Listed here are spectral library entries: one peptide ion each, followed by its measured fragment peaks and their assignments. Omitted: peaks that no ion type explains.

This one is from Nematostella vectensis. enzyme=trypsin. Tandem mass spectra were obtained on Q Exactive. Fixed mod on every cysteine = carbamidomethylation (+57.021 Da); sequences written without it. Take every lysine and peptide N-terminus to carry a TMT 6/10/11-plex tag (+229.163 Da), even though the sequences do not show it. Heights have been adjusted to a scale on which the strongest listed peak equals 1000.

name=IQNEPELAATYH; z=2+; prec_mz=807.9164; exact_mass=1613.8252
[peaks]
102.055 <20> E immonium
110.071 <392> H immonium
136.075 <199> Y immonium
156.076 <1000> y1
199.107 <37> int. EP-28
227.101 <112> int. EP
230.169 <247> whole tag
301.128 <86> y2-18
315.258 <46> a1
319.138 <187> y2
340.184 <47> int. PEL
343.252 <88> b1
411.221 <19> int. PELA
420.186 <55> y3
471.311 <87> b2
491.223 <41> y4
562.259 <23> y5
585.352 <80> b3
686.400 <92> a4
714.394 <366> b4
811.444 <26> b5
901.432 <20> y8
912.491 <43> a6
940.487 <328> b6
1025.580 <53> a7
1053.573 <166> b7
1124.609 <139> b8
1195.645 <126> b9
1278.683 <65> b10-18
1296.691 <69> b10
1431.756 <18> a11
1459.744 <21> b11
END
Reliability: 99%

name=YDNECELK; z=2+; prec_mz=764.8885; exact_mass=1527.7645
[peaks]
102.055 <36> E immonium
133.042 <25> C(cam) immonium
136.075 <28> Y immonium
230.169 <1000> whole tag
365.237 <106> a1
376.274 <402> y1
393.232 <168> b1
489.358 <224> y2
508.258 <454> b2
594.306 <22> a3
600.388 <20> y3-18
618.398 <74> y3
622.300 <91> b3
723.346 <81> a4
751.342 <164> b4
755.882 <96> prec-18^2+
756.373 <203> prec-17^2+
778.428 <179> y4
883.378 <48> a5
889.460 <25> y5-18
907.470 <63> y5
911.370 <123> b5
1004.486 <37> y6-17
1012.418 <104> a6
1021.513 <233> y6
1040.413 <311> b6
1119.512 <22> y7-17
1125.500 <37> a7
1136.540 <162> y7
1153.496 <145> b7
END
Reliability: 99%